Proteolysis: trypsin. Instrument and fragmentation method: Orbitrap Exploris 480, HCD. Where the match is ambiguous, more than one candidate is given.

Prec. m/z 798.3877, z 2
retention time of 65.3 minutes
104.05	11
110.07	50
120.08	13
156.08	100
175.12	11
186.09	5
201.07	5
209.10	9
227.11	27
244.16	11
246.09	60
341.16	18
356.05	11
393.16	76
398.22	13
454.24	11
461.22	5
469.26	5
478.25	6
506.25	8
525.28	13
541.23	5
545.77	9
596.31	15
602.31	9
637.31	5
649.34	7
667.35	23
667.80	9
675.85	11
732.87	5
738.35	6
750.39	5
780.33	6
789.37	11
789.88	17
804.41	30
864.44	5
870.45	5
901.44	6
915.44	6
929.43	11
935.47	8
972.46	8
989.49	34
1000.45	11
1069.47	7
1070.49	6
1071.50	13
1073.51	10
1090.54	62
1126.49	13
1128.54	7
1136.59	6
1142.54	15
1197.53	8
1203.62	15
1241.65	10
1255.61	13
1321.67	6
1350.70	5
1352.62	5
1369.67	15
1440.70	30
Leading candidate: MNFITGQHAAALNAH [secure, 99%]
PTMs: none
Chemical formula: C69H106N22O20S
Calculated mass: 1594.7674 Da
Share of listed intensity explained: 79%
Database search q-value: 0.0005
Precursor neutral mass: 1594.761 Da
Termini: one end was not made by the enzyme
Peak labels:
y1+ +H	156.08
y2+ +A	227.11
y3+ +N	341.16
y4+ +L	454.24
y5+ +A	525.28
y6+ +A	596.31
y7+ +A	667.35
y8+ +H	804.41
y10+ +GQ	989.49
y11+ +T	1090.54
y11++	545.77
y12+ +I	1203.62
y12++	602.31
y13+ +F	1350.70
y13++	675.85
y14++ +N	732.87
b2+ +MN	246.09
b3+ +F	393.16
b4+ +I	506.25
b8+	929.43
b10+ +AA	1071.50
b11+ +A	1142.54
b12+ +L	1255.61
b13+ +N	1369.67
b14+ +A	1440.70
y2-H2O+	209.10
y9-NH3+	915.44
y10-NH3+	972.46
y11-NH3+	1073.51
a4+	478.25
a8+	901.44
precursor-NH3++	789.88
int. GQ	186.09
imm M	104.05
imm H	110.07
imm F	120.08